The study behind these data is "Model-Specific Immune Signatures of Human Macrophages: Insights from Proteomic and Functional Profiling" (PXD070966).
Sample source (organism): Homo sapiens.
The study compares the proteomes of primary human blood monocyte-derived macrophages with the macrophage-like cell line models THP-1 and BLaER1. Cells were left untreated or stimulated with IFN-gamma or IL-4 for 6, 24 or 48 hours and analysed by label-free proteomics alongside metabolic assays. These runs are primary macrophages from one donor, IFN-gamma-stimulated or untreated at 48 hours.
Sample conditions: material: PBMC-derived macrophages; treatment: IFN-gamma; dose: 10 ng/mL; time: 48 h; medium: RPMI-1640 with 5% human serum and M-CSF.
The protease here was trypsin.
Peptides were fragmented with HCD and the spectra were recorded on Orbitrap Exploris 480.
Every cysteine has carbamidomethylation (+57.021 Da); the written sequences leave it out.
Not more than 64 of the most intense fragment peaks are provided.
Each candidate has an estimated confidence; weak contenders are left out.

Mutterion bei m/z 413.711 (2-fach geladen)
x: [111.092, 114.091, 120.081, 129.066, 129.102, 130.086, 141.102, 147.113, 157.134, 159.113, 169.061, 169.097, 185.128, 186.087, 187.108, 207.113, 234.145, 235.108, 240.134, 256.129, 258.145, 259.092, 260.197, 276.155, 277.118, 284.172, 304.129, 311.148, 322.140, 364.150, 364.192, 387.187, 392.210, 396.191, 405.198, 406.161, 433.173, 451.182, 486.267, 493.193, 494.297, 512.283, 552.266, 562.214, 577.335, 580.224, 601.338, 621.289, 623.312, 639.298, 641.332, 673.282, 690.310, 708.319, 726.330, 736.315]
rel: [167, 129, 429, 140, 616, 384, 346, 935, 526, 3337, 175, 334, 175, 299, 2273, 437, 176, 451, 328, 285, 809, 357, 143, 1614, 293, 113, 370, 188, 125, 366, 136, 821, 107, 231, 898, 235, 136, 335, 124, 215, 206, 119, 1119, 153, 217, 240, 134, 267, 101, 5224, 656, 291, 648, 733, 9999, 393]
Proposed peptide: GQM[Oxidation]AYIK
Posterior probability: 90%
Molecular formula: C36H59N9O11S | Calculated monoisotopic mass: 825.4055 Da | From protein: Adaptin ear-binding coat-associated protein 2 (NECAP2, Q9NVZ3) | Observed mass: 825.407 Da
Assignments:
mz,ion
147.11,y1
260.20,y2
494.30,y4
641.33,y5
186.09,b2
129.10,y1-H2O
130.09,y1-NH3
577.34,y5-CH4SO
169.06,b2-NH3
405.20,prec-NH3^2